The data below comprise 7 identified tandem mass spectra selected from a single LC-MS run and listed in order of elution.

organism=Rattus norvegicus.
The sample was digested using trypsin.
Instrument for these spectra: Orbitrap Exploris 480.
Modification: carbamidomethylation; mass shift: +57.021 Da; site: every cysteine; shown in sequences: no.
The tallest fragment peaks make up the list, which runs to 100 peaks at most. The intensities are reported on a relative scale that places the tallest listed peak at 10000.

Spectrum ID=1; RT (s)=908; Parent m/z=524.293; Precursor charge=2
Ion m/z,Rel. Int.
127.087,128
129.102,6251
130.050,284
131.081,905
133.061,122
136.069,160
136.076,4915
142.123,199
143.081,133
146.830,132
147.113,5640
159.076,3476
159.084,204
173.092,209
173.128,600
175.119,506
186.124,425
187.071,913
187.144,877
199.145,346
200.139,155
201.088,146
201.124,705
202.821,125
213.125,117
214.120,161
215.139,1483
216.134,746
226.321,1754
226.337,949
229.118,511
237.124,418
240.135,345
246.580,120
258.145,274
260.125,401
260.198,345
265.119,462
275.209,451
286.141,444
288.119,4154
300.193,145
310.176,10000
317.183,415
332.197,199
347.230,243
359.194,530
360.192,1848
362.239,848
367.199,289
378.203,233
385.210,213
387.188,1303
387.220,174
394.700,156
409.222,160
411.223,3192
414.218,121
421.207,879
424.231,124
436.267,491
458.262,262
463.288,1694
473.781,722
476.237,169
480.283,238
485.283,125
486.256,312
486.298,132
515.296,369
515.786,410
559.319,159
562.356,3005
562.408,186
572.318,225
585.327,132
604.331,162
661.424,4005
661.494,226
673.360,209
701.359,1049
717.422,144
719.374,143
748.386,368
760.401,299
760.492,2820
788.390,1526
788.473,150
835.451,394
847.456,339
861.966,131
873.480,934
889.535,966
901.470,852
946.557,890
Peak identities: 147.113 [y1]; 260.198 [y2]; 347.230 [y3]; 485.283 [b4]; 572.318 [b5]; 701.359 [b6]; 788.390 [b7]; 394.700 [b7^2+]; 901.470 [b8]; 129.102 [y1-18]; 458.262 [y4-18]; 673.360 [a6]; 760.401 [a7]; 873.480 [a8]; 515.786 [precursor-17^2+]
Suggested sequence: RIQSSESLK, probability 90%
Calculated monoisotopic mass: 1046.5720 Da
Intensity explained: 22%
Organism: Rattus norvegicus
Apparently also in the isolation window: TGEVVVTSKK (2+, m/z 524.31): 159.076 [b2]; 275.209 [y2]; 288.119 [b3]; 362.239 [y3]; 387.188 [b4]; 463.288 [y4]; 486.256 [b5]; 562.356 [y5]; 585.327 [b6]; 661.424 [y6]; 760.492 [y7]; 889.535 [y8]; 946.557 [y9]

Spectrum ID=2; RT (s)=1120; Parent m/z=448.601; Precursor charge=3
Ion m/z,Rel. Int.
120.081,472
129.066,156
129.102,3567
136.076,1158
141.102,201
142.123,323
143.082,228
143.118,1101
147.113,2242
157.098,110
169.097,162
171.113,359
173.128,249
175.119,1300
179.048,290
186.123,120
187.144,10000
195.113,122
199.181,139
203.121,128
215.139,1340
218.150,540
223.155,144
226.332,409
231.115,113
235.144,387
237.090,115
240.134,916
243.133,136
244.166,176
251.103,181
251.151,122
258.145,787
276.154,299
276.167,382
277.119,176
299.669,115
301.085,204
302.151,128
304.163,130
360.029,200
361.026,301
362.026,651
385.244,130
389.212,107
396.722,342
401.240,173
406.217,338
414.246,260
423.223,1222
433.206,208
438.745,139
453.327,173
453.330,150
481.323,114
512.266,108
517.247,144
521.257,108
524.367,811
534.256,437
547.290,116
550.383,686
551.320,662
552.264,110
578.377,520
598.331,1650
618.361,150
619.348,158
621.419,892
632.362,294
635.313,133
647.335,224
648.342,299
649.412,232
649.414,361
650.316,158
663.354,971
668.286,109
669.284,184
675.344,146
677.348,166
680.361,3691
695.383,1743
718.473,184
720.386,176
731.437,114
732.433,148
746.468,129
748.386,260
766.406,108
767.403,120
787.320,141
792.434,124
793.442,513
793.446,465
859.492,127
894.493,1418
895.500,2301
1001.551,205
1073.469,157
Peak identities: 175.119 [y1]; 414.246 [y4]; 598.331 [y6]; 299.669 [y6^2+]; 695.383 [y7]; 792.434 [y8]; 396.722 [y8^2+]; 481.323 [b4]; 649.414 [b6]; 746.468 [b7]; 453.330 [a4]; 621.419 [a6]; 718.473 [a7]
Suggested sequence: RKPVAPPPSPAAR, probability 90%
Calculated monoisotopic mass: 1342.7834 Da
Intensity explained: 13%

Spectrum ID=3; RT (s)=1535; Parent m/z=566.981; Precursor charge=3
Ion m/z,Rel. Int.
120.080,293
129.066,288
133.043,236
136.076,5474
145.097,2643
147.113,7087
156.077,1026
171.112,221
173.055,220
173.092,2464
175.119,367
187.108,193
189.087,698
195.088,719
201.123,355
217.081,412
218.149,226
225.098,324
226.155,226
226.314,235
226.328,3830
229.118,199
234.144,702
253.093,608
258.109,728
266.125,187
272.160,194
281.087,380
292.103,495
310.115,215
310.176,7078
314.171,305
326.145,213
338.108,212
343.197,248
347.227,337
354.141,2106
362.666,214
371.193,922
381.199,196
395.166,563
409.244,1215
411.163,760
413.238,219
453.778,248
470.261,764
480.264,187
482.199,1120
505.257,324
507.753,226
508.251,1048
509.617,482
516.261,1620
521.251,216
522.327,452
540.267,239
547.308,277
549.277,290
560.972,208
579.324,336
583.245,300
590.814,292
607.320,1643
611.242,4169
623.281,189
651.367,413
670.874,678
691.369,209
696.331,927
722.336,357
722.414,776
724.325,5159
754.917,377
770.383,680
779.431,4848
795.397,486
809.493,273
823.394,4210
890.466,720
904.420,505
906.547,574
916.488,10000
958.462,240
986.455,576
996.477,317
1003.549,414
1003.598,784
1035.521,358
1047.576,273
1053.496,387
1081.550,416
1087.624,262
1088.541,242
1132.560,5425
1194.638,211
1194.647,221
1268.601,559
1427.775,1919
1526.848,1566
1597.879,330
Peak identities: 147.113 [y1]; 234.144 [y2]; 347.227 [y3]; 547.308 [y5]; 1047.576 [y10]; 670.874 [y12^2+]; 1427.775 [y13]; 1526.848 [y14]; 509.617 [y14^3+]; 1597.879 [y15]; 173.092 [b2]; 272.160 [b3]; 754.917 [y14-18^2+]; 145.097 [a2]; 560.972 [precursor-18^3+]; 120.080 [Imm-F]
Suggested sequence: TAVSHRPGAFKAELSK, probability 99%
Calculated monoisotopic mass: 1697.9213 Da
Intensity explained: 19%
Organism: Rattus norvegicus
Apparently also in the isolation window: TDHGAEIVYK (2+, m/z 566.79): 217.081 [b2]; 310.176 [y2]; 354.141 [b3]; 409.244 [y3]; 411.163 [b4]; 482.199 [b5]; 522.327 [y4]; 611.242 [b6]; 651.367 [y5]; 724.325 [b7]; 779.431 [y7]; 823.394 [b8]; 916.488 [y8]; 986.455 [b9]

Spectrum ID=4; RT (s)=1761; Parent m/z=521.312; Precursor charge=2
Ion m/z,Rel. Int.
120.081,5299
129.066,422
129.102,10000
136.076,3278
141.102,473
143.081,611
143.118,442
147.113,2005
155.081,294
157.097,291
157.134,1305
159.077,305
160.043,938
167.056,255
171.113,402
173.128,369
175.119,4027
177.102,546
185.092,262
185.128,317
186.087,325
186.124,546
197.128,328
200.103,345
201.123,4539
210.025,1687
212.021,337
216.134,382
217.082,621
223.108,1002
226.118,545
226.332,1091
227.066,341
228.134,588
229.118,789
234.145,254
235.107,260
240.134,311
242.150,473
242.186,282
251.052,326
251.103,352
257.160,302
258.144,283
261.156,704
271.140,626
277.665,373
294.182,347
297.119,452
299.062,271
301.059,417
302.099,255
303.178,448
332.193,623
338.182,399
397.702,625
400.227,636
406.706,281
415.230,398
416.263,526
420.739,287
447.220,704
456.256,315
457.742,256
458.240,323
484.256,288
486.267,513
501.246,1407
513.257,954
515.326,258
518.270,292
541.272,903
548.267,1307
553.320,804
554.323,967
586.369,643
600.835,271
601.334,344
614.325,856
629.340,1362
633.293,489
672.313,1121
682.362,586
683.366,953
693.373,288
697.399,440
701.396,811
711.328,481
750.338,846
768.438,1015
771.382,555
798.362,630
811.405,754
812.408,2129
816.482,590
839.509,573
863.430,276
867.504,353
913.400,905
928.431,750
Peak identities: 175.119 [y1]; 515.326 [y5]; 586.369 [y6]; 701.396 [y7]; 185.128 [b2]; 456.256 [b4]; 697.399 [b7]; 768.438 [b8]; 867.504 [b9]; 257.160 [y2-17]; 420.739 [y8-17^2+]; 157.134 [a2]; 839.509 [a9]
Suggested sequence: AIRDAGLAVR, probability 90%
Calculated monoisotopic mass: 1040.6091 Da
Intensity explained: 13%
Organism: Rattus norvegicus
Apparently also in the isolation window: KTGQAAGFSYTDANK (3+, m/z 520.25): 147.113 [y1]; 261.156 [y2]; 332.193 [y3]; 415.230 [b4]; 447.220 [y4]; 486.267 [b5]; 548.267 [y5]; 614.325 [b7]; 711.328 [y6]; 798.362 [y7]

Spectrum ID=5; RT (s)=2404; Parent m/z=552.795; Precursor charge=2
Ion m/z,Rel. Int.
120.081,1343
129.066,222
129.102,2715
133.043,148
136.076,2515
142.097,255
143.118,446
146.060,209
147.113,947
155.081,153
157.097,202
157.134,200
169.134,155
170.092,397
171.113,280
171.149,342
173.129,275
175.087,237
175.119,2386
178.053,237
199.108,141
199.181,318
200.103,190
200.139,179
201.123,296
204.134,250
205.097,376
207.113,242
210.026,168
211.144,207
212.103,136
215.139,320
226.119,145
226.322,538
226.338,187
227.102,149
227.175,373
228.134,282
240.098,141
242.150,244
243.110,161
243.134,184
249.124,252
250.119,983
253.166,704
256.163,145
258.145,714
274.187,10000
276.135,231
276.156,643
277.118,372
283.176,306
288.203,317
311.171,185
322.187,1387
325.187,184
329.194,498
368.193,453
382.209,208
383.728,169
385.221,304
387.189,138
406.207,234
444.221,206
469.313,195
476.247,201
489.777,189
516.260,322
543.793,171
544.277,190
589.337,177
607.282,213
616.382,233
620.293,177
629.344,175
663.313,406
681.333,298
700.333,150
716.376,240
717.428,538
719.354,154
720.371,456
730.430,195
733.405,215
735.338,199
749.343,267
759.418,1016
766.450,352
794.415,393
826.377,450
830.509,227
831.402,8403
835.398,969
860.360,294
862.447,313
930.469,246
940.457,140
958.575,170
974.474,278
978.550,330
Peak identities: 175.119 [y1]; 274.187 [y2]; 476.247 [y4]; 589.337 [y5]; 720.371 [y6]; 835.398 [y7]; 385.221 [b3]; 516.260 [b4]; 629.344 [b5]; 716.376 [b6]; 831.402 [b7]; 930.469 [b8]; 974.474 [y8-17]; 253.166 [b2-17]; 368.193 [b3-17]; 250.119 [b4-17^2+]; 543.793 [precursor-18^2+]; 544.277 [precursor-17^2+]; 173.129 [int LS-28]; 201.123 [int LS]
Suggested sequence: LRDMLSDVR, probability 99%
Calculated monoisotopic mass: 1103.5757 Da
Intensity explained: 48%
Organism: Rattus norvegicus

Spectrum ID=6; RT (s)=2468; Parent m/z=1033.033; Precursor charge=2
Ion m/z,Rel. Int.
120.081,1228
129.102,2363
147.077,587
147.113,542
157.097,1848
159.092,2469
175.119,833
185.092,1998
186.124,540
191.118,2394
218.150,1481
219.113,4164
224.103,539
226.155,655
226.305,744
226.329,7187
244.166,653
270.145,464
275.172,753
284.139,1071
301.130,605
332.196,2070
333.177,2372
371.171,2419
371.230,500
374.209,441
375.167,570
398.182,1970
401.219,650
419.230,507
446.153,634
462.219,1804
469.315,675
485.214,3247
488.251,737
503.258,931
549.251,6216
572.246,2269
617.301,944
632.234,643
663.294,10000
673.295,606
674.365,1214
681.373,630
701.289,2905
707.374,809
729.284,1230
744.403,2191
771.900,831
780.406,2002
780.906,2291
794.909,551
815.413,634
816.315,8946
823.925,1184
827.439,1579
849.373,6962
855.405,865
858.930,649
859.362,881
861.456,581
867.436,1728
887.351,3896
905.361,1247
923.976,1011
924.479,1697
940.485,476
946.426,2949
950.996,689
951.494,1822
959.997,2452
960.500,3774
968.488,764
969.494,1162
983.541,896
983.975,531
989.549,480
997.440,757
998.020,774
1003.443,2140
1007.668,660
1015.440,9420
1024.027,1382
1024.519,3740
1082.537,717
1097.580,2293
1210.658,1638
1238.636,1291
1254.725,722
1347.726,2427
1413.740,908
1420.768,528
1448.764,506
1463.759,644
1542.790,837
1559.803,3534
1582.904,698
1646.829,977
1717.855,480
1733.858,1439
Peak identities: 147.077 [y1]; 275.172 [y2]; 503.258 [y5]; 617.301 [y6]; 827.439 [y8]; 983.541 [y9]; 1097.580 [y10]; 1210.658 [y11]; 1347.726 [y12]; 674.365 [y12^2+]; 1559.803 [y14]; 780.406 [y14^2+]; 1646.829 [y15]; 823.925 [y15^2+]; 923.976 [y17^2+]; 219.113 [b2]; 332.196 [b3]; 419.230 [b4]; 855.405 [b8]; 968.488 [b9]; 1082.537 [b10]; 1238.636 [b11]; 1448.764 [b13]; 1733.858 [b16]; 867.436 [b16^2+]; 959.997 [b18^2+]; 1542.790 [y14-17]; 771.900 [y14-17^2+]; 815.413 [y15-17^2+]; 401.219 [b4-18]; 488.251 [b5-18]; 858.930 [b16-17^2+]; 950.996 [b18-18^2+]; 951.494 [b18-17^2+]; 191.118 [a2]; 940.485 [a9]; 1420.768 [a13]; 1024.027 [precursor-18^2+]; 1024.519 [precursor-17^2+]; 120.081 [Imm-F]; 780.906 [y14^2+ isotope]; 924.479 [y17^2+ isotope]; 960.500 [b18^2+ isotope]
Suggested sequence: AFLSSPDHLNRPINGNGKQ, probability 99%
Calculated monoisotopic mass: 2064.0501 Da
Intensity explained: 36%

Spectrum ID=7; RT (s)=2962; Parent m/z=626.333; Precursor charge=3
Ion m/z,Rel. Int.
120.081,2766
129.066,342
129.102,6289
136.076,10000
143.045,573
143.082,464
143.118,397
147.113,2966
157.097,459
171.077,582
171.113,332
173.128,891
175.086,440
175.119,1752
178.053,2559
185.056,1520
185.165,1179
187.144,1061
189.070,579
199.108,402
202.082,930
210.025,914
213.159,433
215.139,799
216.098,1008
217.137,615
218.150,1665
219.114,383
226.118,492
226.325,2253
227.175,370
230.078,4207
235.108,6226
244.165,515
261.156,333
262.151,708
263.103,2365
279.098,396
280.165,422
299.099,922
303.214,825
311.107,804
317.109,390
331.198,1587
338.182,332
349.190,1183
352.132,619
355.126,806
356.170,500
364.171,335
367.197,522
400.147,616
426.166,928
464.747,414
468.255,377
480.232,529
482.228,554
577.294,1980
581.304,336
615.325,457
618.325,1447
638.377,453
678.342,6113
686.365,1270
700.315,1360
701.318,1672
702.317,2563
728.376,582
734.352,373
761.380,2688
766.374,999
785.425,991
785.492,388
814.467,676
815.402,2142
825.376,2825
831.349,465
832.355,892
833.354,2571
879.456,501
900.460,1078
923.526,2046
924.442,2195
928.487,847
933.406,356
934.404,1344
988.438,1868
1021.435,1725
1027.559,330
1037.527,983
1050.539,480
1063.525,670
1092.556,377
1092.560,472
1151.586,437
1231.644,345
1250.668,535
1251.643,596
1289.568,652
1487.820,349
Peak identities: 147.113 [y1]; 331.198 [y3]; 468.255 [y4]; 615.325 [y5]; 686.365 [y6]; 785.425 [y7]; 900.460 [y8]; 1063.525 [y9]; 129.102 [b2^2+]; 814.467 [b7]; 1092.556 [b9]; 157.097 [y3-18^2+]; 226.118 [y4-17^2+]; 356.170 [int AFH]; 120.081 [Imm-F]; 136.076 [Imm-Y]
Suggested sequence: KKLDESIYDVAFHPSK, probability 99%
Calculated monoisotopic mass: 1875.9731 Da
Intensity explained: 25%
Organism: Rattus norvegicus
Apparently also in the isolation window: DFYM(ox)TDSISR (2+, m/z 625.77): 175.119 [y1]; 262.151 [y2]; 263.103 [b2]; 426.166 [b3]; 577.294 [y5]; 678.342 [y6]; 825.376 [y7]; 988.438 [y8]